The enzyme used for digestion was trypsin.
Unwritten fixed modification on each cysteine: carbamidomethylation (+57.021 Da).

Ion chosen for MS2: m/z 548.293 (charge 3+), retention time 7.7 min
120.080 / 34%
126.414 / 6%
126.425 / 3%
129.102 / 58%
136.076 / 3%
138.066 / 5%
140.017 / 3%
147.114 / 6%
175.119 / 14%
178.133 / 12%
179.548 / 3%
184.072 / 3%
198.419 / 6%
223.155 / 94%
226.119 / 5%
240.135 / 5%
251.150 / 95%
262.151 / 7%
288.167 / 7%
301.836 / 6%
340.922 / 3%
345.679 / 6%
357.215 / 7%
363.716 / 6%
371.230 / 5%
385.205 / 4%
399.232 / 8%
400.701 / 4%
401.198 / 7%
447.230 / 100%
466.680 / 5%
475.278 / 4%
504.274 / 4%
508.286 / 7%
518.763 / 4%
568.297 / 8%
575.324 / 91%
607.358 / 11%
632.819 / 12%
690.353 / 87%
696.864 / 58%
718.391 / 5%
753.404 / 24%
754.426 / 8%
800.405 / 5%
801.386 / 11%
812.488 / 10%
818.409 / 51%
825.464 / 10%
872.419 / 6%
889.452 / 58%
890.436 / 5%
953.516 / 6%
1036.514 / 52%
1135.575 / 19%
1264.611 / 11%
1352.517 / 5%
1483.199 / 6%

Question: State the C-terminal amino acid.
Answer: Arginine, R.

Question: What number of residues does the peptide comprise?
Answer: A total of 14 residues.

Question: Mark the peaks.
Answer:
y1 +R: 175.119
y2 +S: 262.151
y4 +GQ: 447.230
y5 +K: 575.324
y5++: 288.167
y6 +D: 690.353
y6++: 345.679
y7 +Q: 818.409
y8 +A: 889.452
y9 +F: 1036.514
y9++: 518.763
y10 +V: 1135.575
y10++: 568.297
y11 +E: 1264.611
y11++: 632.819
y12++ +K: 696.864
y13++ +L: 753.404
b2 +HL: 251.150
b4 +KE: 508.286
b5 +V: 607.358
b6 +F: 754.426
b7 +A: 825.464
b8 +Q: 953.516
y7-H2O: 800.405
y7-NH3: 801.386
y7-H2O++: 400.701
y7-NH3++: 401.198
y8-NH3: 872.419
a2: 223.155
internal-KEV: 357.215
internal-LKE: 371.230
F immonium: 120.080

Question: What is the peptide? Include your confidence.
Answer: HLKEVFAQDKGQSR
Confidence in the match: very strong